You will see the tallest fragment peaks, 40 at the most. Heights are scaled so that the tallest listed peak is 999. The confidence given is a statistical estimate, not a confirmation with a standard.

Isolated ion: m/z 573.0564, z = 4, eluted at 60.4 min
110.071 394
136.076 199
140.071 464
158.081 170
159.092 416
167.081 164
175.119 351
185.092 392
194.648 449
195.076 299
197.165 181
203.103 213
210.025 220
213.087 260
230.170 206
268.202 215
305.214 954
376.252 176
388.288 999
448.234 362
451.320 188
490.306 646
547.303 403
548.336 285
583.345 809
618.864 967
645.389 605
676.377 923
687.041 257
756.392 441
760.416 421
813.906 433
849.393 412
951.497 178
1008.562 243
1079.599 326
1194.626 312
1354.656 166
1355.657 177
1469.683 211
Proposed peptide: ETK[TMTpro]DC[Carbamidomethyl]DAWK[TMTpro]VC[Carbamidomethyl]LR
Reliability: confident
Precursor error: +2.7 ppm; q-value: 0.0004; Protein match: Ornithine aminotransferase, mitochondrial (Oat, P29758); Location: 384-396
Fragment assignments: 618.86 -> y7(2+), 305.21 -> cleaved tag, 676.38 -> y8(2+), 583.35 -> y6(2+), 490.31 -> y5(2+), 645.39 -> b3-H2O, 756.39 -> y9(2+), 813.91 -> y10(2+), 760.42 -> b4-H2O, 159.09 -> immonium W, 547.30 -> y4, 448.23 -> y3, 175.12 -> y1, 548.34 -> internal K[TMTpro]D, 213.09 -> b2-H2O, 687.04 -> y11(3+), 203.10 -> a2

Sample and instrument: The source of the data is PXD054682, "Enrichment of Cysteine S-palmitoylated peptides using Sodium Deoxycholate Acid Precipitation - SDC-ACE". The study's record names Acyrthosiphon pisum and Mus musculus. Conditions of this sample: material: tissue membrane protein fraction (pooled TMT mix of six tissues); tmt channels: kidney, heart, brain, liver, brown adipose tissue, white adipose tissue (2 replicates each), tissue mixture; extract: SDC-ACE enriched de-palmitoylated peptides; method: TMTpro labelling, high pH RP fractionation, Orbitrap Exploris 480, HCD; fraction: high pH fraction 05. Proteins were proteolysed with trypsin. Fragmented by HCD.